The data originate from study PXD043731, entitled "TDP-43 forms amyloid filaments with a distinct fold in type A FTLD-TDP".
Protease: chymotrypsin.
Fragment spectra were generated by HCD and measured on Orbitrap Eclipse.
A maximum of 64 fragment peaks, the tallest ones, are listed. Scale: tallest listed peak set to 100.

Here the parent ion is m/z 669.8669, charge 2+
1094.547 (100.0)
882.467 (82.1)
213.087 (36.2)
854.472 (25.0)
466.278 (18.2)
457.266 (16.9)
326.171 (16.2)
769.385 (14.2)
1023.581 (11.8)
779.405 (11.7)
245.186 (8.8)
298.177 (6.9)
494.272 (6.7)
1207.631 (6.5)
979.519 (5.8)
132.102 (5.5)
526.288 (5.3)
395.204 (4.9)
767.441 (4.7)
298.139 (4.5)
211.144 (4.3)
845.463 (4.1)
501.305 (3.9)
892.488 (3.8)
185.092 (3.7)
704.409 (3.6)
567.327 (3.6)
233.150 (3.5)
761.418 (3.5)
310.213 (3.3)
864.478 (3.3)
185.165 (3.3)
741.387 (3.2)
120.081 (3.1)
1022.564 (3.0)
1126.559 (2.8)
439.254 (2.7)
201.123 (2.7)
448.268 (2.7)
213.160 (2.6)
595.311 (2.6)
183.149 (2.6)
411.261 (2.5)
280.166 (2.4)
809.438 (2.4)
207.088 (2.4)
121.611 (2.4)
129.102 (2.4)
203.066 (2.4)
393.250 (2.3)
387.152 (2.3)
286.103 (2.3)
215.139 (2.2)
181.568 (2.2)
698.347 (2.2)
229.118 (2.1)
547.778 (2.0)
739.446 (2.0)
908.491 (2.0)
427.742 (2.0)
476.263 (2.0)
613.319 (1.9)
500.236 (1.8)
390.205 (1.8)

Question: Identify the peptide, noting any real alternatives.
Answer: {"DSLPREALPDIL": 0.99}

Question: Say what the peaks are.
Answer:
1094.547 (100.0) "b10"
882.467 (82.1) "b8"
213.087 (36.2) "int(PD)"
854.472 (25.0) "a8"
466.278 (18.2) "?"
457.266 (16.9) "y4"
326.171 (16.2) "int(LPD)"
769.385 (14.2) "b7"
1023.581 (11.8) "y9"
779.405 (11.7) "?"
245.186 (8.8) "y2"
298.177 (6.9) "int(SLP)"
494.272 (6.7) "?"
1207.631 (6.5) "b11"
979.519 (5.8) "b9"
132.102 (5.5) "y1"
526.288 (5.3) "?"
395.204 (4.9) "?"
767.441 (4.7) "?"
298.139 (4.5) "b3-H2O"
211.144 (4.3) "int(LP)"
845.463 (4.1) "?"
501.305 (3.9) "?"
892.488 (3.8) "?"
185.092 (3.7) "int(PD-CO)"
704.409 (3.6) "?"
567.327 (3.6) "int(PREAL)"
233.150 (3.5) "?"
761.418 (3.5) "?"
310.213 (3.3) "?"
864.478 (3.3) "?"
185.165 (3.3) "?"
741.387 (3.2) "a7"
120.081 (3.1) "?"
1022.564 (3.0) "?"
1126.559 (2.8) "?"
439.254 (2.7) "y4-H2O"
201.123 (2.7) "int(SL)"
448.268 (2.7) "?"
213.160 (2.6) "?"
595.311 (2.6) "b11-H2O 2+"
183.149 (2.6) "int(LP-CO)"
411.261 (2.5) "?"
280.166 (2.4) "int(SLP-H2O)"
809.438 (2.4) "?"
207.088 (2.4) "?"
121.611 (2.4) "?"
129.102 (2.4) "?"
203.066 (2.4) "b2"
393.250 (2.3) "?"
387.152 (2.3) "?"
286.103 (2.3) "?"
215.139 (2.2) "?"
181.568 (2.2) "?"
698.347 (2.2) "b6"
229.118 (2.1) "int(DI)"
547.778 (2.0) "b10 2+"
739.446 (2.0) "?"
908.491 (2.0) "?"
427.742 (2.0) "?"
476.263 (2.0) "?"
613.319 (1.9) "?"
500.236 (1.8) "?"
390.205 (1.8) "?"
Looks chimeric with: VLSMFPYPSGKL/2 at m/z 669.86, with b2 = 213.160, y5 = 501.305, y7 = 761.418, y8 = 908.491, y10 = 1126.559